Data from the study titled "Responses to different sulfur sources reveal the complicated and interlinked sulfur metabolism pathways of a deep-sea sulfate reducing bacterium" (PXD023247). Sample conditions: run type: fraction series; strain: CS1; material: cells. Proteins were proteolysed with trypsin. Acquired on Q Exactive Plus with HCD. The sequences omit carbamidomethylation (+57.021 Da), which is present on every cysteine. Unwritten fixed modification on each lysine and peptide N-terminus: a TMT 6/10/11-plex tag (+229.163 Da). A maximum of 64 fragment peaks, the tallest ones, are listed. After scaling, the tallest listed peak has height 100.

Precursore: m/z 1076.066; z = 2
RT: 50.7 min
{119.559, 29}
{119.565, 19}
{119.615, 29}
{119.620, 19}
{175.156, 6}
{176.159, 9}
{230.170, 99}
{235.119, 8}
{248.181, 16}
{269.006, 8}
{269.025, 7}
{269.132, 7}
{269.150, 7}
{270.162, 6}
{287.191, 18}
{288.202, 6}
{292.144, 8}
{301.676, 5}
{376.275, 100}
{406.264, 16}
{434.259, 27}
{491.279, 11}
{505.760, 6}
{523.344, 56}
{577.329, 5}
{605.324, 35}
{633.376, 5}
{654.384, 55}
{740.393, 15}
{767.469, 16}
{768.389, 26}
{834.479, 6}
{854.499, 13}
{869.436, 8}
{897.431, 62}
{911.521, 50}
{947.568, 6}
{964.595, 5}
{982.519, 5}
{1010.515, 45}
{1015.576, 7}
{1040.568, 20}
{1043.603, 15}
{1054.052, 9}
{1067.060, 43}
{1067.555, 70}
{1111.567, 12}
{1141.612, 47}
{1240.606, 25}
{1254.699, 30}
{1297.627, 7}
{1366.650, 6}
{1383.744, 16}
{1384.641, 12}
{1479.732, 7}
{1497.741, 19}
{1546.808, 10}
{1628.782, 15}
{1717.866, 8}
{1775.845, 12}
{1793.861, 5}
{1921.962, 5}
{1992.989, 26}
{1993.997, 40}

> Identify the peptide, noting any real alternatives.
GFGNYEITEGSIMFK, high, 99%

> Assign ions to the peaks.
tag ion = 230.170 | b1 = 287.191 | y1 = 376.275 | a2 = 406.264 | b2 = 434.259 | b3 = 491.279 | y2 = 523.344 | a4 = 577.329 | b4 = 605.324 | y3 = 654.384 | a5 = 740.393 | y4 = 767.469 | b5 = 768.389 | y5 = 854.499 | a6 = 869.436 | b6 = 897.431 | y6 = 911.521 | a7 = 982.519 | b7 = 1010.515 | y7 = 1040.568 | prec-H2O++ = 1067.060 | prec-NH3++ = 1067.555 | b8 = 1111.567 | y8 = 1141.612 | b9 = 1240.606 | y9 = 1254.699 | b10 = 1297.627 | b11-H2O = 1366.650 | y10 = 1383.744 | b12-H2O = 1479.732 | b12 = 1497.741 | y11 = 1546.808 | b13 = 1628.782 | y13 = 1717.866 | b14 = 1775.845

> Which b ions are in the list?
b1, b2, b3, b4, b5, b6, b7, b8, b9, b10, b12, b13 and b14.

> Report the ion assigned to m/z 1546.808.
Peak at m/z 1546.808, assigned y11: the last 11 residues (YEITEGSIMFK), charge 1+.

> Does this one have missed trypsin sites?
There are none.

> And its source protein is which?
ABC transporter ATP-binding protein (DQK91_11760, A0A6P1ZJG6), residues 49 to 63.